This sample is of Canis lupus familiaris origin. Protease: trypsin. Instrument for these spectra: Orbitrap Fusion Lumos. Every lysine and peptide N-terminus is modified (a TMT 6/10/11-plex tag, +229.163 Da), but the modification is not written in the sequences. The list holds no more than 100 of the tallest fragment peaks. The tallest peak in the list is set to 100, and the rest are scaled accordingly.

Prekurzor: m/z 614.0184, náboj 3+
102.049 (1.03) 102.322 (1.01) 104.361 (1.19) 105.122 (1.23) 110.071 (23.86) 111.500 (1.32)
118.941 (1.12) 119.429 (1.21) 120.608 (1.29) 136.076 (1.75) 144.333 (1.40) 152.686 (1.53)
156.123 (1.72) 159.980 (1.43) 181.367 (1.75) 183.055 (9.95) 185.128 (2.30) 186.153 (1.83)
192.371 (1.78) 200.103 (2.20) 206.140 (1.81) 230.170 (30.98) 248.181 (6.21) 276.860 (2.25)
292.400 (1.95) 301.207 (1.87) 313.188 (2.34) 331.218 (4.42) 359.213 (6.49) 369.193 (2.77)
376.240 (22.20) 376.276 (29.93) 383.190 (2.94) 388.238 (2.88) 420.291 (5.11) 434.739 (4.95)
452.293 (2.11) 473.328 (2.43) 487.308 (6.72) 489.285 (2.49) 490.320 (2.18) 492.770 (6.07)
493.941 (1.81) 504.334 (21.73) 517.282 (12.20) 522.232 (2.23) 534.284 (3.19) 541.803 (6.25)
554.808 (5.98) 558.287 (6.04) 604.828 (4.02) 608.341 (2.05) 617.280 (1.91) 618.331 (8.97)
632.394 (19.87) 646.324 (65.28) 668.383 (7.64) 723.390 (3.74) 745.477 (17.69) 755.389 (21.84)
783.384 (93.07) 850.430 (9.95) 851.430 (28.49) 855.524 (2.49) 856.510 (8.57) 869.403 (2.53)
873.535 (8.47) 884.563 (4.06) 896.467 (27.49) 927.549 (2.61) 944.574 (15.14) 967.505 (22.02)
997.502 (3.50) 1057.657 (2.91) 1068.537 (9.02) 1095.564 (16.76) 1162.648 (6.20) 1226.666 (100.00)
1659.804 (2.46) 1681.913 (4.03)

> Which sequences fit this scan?
1. ASEEHLAQLQQK (confident, 99%)

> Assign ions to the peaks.
783.384 = b5 | 646.324 = b4 | 230.170 = tag ion | 376.276 = y1 | 896.467 = b6 | 110.071 = immonium H | 967.505 = b7 | 755.389 = a5 | 504.334 = y2 | 632.394 = y3 | 745.477 = y4 | 1095.564 = b8 | 944.574 = y6 | 517.282 = b3 | 618.331 = a4 | 856.510 = y5-NH3 | 873.535 = y5 | 487.308 = y2-NH3 | 604.828 = b9 2+ | 383.190 = b5-H2O 2+ | 1057.657 = y7 | 388.238 = b2 | 927.549 = y6-NH3 | 489.285 = a3 | 313.188 = int LAQ | 185.128 = int LA | 200.103 = int AQ | 608.341 = prec-NH3 3+ | 301.207 = b1

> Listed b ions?
b1, b2, b3, b4, b5, b6, b7, b8 and b9.